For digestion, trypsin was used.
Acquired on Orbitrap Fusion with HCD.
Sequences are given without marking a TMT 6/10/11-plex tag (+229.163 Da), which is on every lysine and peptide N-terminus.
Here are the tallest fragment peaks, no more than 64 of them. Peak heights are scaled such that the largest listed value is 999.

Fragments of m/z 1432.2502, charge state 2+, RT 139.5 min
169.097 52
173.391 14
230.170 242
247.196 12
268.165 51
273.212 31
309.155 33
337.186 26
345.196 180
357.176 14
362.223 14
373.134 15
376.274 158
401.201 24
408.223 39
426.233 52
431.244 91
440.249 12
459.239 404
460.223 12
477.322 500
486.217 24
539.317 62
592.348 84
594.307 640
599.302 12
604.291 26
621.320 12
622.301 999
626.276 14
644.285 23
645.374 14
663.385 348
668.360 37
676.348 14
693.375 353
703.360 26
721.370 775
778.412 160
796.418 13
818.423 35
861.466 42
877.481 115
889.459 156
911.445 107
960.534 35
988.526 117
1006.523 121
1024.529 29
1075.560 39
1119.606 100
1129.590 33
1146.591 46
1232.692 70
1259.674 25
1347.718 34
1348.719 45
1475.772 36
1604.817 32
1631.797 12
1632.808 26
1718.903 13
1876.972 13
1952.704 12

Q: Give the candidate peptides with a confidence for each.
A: DNYVPAVSALEQDIIEVDADTK (prob. 0.99)

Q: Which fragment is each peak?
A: 622.30 = b3 | 721.37 = b4 | 594.31 = a3 | 477.32 = y2 | 459.24 = b2 | 693.38 = a4 | 663.39 = y4 | 230.17 = cleaved tag | 345.20 = b1 | 778.41 = y5 | 376.27 = y1 | 889.46 = b6 | 1006.52 = y7 | 988.53 = b7 | 877.48 = y6 | 1119.61 = y8 | 431.24 = a2 | 592.35 = y3 | 1232.69 = y9 | 539.32 = PAVSAL internal | 169.10 = PA internal | 426.23 = PAVSA internal | 268.17 = VPA internal | 1146.59 = b9 | 1348.72 = y10 iso1 | 861.47 = a6 | 1075.56 = b8 | 1475.77 = y11 | 818.42 = b5 | 960.53 = a7 | 1347.72 = y10 | 1604.82 = y12 | 703.36 = b4-H2O | 604.29 = b3-H2O | 1259.67 = b10 | 401.20 = SALE internal | 486.22 = LEQD internal | 373.13 = EQD internal | 357.18 = QDI internal | 645.37 = y4-H2O | 1631.80 = b13

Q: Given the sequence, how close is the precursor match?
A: The deviation from the calculated m/z of 1432.2525 is -1.6 ppm.